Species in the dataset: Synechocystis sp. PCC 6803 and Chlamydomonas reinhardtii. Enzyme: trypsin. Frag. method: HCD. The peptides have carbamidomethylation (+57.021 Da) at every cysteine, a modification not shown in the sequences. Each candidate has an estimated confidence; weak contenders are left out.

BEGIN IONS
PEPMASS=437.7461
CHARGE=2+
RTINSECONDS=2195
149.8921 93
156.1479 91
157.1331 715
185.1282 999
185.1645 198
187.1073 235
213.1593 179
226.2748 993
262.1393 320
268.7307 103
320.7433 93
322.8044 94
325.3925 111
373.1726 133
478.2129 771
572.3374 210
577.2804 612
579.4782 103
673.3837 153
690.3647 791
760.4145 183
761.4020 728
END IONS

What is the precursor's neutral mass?
873.478 Da, which is the difference m/z − 1.00728 multiplied by 2.

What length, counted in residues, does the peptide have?
It contains 8 residues.

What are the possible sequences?
1) IAIVSEDK, probability 99%

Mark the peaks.
262.1393: y2 +DK
478.2129: y4 +SE
577.2804: y5 +V
690.3647: y6 +I
761.4020: y7 +A
185.1282: b2 +IA
373.1726: y3-H2O
157.1331: a2
185.1645: internal-IV-CO
187.1073: internal-VS
213.1593: internal-IV

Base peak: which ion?
m/z 185.1282 is b2: the first 2 residues (IA), charge 1+.

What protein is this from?
Uncharacterized protein (CHLRE_09g409350v5, A0A2K3DFI2, Chlamydomonas reinhardtii), residues 18 to 25.